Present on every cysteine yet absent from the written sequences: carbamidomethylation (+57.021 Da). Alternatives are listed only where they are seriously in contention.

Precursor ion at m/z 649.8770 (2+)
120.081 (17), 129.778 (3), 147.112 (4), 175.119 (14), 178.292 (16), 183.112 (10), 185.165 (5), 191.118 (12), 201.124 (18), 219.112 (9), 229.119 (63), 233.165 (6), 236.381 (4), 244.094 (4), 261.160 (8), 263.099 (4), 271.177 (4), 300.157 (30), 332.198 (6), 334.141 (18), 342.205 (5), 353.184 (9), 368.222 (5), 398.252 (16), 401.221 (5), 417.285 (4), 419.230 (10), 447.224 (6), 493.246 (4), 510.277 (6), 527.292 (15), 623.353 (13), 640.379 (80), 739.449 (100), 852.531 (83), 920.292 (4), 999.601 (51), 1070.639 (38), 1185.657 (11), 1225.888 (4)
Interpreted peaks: y1 +R at 175.12 | y4 +E(-h2o)QL at 527.29 | y5 +L at 640.38 | y6 +V at 739.45 | y7 +L at 852.53 | y8 +F at 999.60 | y9 +A at 1070.64 | y10 +D at 1185.66 | b2 +LD at 229.12 | b3 +A at 300.16 | b4 +F at 447.22 | y2-NH3 at 271.18 | y3-H2O at 398.25 | y5-NH3 at 623.35 | a2 at 201.12 | a4 at 419.23 | internal AF-CO at 191.12 | internal AF at 219.11 | internal FL-CO at 233.17 | internal FL at 261.16 | internal AFL at 332.20 | internal DAF at 334.14 | internal LE(-h2o)Q at 353.18 | F immonium at 120.08
Best match: LDAFLVLE(-h2o)QLR, probability 65%
Measured neutral mass: 1297.739 Da

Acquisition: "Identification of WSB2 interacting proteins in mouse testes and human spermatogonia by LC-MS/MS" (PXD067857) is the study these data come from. Organisms in this study: Homo sapiens and Mus musculus. Experimental condition: material: testis lysate; treatment: control IgG pull-down. The protease used was trypsin. Acquired on Orbitrap Fusion Lumos. The peak lists were processed by MaxQuant, which moves fragments of known charge to their 1+ m/z.